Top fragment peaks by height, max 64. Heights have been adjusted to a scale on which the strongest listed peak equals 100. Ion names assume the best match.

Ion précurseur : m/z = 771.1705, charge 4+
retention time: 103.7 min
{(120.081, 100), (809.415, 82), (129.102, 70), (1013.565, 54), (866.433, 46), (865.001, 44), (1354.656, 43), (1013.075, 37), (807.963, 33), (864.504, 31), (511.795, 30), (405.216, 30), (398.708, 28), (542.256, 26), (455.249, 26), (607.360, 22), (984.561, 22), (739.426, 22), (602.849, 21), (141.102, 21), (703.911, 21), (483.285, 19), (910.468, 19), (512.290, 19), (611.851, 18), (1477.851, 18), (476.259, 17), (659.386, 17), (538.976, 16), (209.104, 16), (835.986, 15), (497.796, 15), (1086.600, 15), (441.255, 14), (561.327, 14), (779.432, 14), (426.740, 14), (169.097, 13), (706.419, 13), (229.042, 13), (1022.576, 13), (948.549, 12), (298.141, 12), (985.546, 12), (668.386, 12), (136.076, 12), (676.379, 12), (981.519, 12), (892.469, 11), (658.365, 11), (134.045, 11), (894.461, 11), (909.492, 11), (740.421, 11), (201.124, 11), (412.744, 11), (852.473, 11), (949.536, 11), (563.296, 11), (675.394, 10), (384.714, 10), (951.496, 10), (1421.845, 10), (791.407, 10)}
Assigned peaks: y(1) +D (134.045); y(5) (542.256); y(8) +PAV (809.415); y(8)(2+) (405.216); y(9) +T (910.468); y(13) (1354.656); b(6)(2+) (398.708); b(7) +L (909.492); b(7)(2+) (455.249); b(8) +L (1022.576); b(8)(2+) (511.795); b(9)(2+) +V (561.327); b(10)(2+) +T (611.851); b(11)(2+) +L (668.386); b(12)(2+) +A (703.911); b(13) +A (1477.851); b(13)(2+) (739.426); b(14)(2+) +H (807.963); b(14)(3+) (538.976); b(15)(2+) +L (864.504); b(17)(2+) +PA (948.549); b(18)(2+) +E (1013.075); b(19)(2+) +F (1086.600); y(8)-H2O (791.407); b(7)-NH3 (892.469); b(10)-H2O(2+) (602.849); b(11)-H2O(2+) (659.386); internal-PA-CO (141.102); internal-PA (169.097); internal-LS (201.124); internal-AH (209.104); internal-PAE (298.141); internal-PAVHA (476.259); internal-PAVHAS (563.296); imm F (120.081); b(15)(2+) M+1 (865.001)
Best match: KLLSH[+57.0215]C[+57.0215]LLVTLAAHLPAEFTPAVHASLD
Certainty: 70%
Alternatives: something else [30%]
Measured neutral mass: 3080.653 Da

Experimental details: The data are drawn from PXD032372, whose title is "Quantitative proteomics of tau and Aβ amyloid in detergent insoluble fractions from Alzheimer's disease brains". The biological material was derived from Homo sapiens. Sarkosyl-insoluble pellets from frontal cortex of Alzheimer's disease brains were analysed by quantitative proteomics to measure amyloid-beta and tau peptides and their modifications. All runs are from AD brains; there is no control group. The sample: material: frontal cortex; clinical group: Alzheimer's disease. Proteins were proteolysed with Lys-N. Fragment spectra were generated by HCD and measured on Orbitrap Eclipse.